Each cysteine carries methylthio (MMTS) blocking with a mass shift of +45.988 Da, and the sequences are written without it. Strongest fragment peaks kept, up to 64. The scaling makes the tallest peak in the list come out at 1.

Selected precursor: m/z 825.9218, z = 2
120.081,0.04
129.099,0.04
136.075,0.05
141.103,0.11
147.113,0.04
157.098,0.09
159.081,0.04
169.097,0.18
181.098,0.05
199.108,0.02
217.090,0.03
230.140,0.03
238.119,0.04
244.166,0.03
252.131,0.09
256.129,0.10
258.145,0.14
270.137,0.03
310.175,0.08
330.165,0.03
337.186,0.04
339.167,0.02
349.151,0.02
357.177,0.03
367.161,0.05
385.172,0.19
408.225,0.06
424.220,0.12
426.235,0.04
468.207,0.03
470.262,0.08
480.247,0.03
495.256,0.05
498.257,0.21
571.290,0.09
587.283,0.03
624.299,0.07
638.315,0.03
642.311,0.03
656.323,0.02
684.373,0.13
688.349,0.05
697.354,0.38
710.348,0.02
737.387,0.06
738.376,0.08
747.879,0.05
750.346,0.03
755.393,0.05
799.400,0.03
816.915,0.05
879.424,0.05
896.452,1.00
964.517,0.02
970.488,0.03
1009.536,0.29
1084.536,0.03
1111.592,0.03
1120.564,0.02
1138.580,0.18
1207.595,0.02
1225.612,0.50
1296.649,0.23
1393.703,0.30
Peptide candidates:
1. VGTPASELPDLFNYK (confidence 0.99)
Chemical formula: C76H115N17O24
Mass error: -0.6 ppm
Explained intensity: 87%
Bond coverage: 13 of 14
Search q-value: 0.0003
Residues whose order the peaks leave open: V1-G2
Ions assigned: 147.11 is y1; 310.18 is y2; 424.22 is y3; 571.29 is y4; 684.37 is y5; 799.40 is y6; 896.45 is y7; 1009.54 is y8; 1138.58 is y9; 1225.61 is y10; 1296.65 is y11; 1393.70 is y12; 697.35 is y12²⁺; 747.88 is y13²⁺; 157.10 is b2; 258.15 is b3; 426.24 is b5; 642.31 is b7; 755.39 is b8; 879.42 is y7-NH3; 1120.56 is y9-H2O; 1207.60 is y10-H2O; 688.35 is y12-H2O²⁺; 337.19 is b4-H2O; 408.23 is b5-H2O; 495.26 is b6-H2O; 624.30 is b7-H2O; 737.39 is b8-H2O; 816.92 is precursor-H2O²⁺; 141.10 is int(PA-CO); 169.10 is int(PA); 181.10 is int(TP-H2O); 199.11 is int(TP); 238.12 is int(GTP-H2O); 256.13 is int(GTP); 330.17 is int(SEL); 357.18 is int(TPAS); 385.17 is int(PASE); 498.26 is int(PASEL); 587.28 is int(PDLFN); 750.35 is int(PDLFNY); 120.08 is imm. F; 136.08 is imm. Y

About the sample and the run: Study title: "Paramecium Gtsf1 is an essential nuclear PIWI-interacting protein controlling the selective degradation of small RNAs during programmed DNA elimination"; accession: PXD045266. Sample from Paramecium triaurelia. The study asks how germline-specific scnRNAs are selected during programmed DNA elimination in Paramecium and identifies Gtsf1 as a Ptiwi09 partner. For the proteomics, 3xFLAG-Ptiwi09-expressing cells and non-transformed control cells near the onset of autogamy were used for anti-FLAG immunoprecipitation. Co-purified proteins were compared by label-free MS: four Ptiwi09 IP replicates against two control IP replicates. Conditions of this sample: strain: 51; material: whole cells; time: about 1.5 h before onset of autogamy; extract: anti-FLAG immunoprecipitation. The protease here was trypsin. The peptides were measured on LTQ Orbitrap Elite.